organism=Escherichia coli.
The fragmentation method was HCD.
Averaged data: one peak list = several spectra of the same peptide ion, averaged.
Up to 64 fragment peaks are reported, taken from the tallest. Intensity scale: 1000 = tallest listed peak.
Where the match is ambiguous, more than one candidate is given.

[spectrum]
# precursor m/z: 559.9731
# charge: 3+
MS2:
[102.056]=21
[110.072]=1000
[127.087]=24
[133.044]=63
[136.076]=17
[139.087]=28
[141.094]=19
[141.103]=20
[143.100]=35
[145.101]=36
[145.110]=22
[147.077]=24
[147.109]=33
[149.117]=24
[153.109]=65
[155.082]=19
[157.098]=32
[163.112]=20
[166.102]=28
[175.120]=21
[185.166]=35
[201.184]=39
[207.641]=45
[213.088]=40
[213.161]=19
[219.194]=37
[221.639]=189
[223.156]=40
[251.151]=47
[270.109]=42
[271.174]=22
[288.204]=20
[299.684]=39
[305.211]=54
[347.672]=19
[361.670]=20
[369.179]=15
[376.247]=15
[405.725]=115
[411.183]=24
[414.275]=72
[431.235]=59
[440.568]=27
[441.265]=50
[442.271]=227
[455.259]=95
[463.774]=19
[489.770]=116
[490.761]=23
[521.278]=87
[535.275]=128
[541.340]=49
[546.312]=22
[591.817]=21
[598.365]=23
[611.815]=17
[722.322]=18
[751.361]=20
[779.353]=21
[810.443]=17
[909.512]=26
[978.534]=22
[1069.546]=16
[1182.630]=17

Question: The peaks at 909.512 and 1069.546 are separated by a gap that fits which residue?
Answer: A residue mass of 160.031, that of cysteine (C) with carbamidomethylation, matches the observed gap of 160.034.

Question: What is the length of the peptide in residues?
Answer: Its length is 13 residues.

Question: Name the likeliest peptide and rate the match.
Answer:
#1 [iTRAQ8plex]-HVGPDVC[Carbamidomethyl]LHLVGA - almost certain, 99%

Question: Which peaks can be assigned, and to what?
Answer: 110.072 = Imm-H; 127.087 = int GP-CO; 133.044 = Imm-C(cam); 147.077 = y2; 155.082 = int GP; 157.098 = int VG; 185.166 = int LV-CO; 213.088 = int PD; 213.161 = int LV; 221.639 = b1++; 223.156 = int LH-CO; 251.151 = int LH; 270.109 = int GPD; 271.174 = b2++; 299.684 = b3++; 305.211 = tag ion; 369.179 = int VGPD; 405.725 = b5++; 411.183 = int C[Carbamidomethyl]LH; 414.275 = a1; 442.271 = b1; 455.259 = b6++; 535.275 = b7++; 541.340 = b2; 591.817 = b8++; 598.365 = b3; 722.322 = int PDVC[Carbamidomethyl]LH; 810.443 = b5; 909.512 = b6; 1069.546 = b7; 1182.630 = b8

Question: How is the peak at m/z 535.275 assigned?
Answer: mz=535.275; ion=b7++; description=the first 7 residues (HVGPDVC), charge 2+

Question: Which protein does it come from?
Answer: Riboflavin biosynthesis protein RibD (ribD, P25539), residues 355 to 367.

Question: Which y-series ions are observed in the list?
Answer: y2.

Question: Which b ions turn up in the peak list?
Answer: b1, b2, b3, b5, b6, b7 and b8.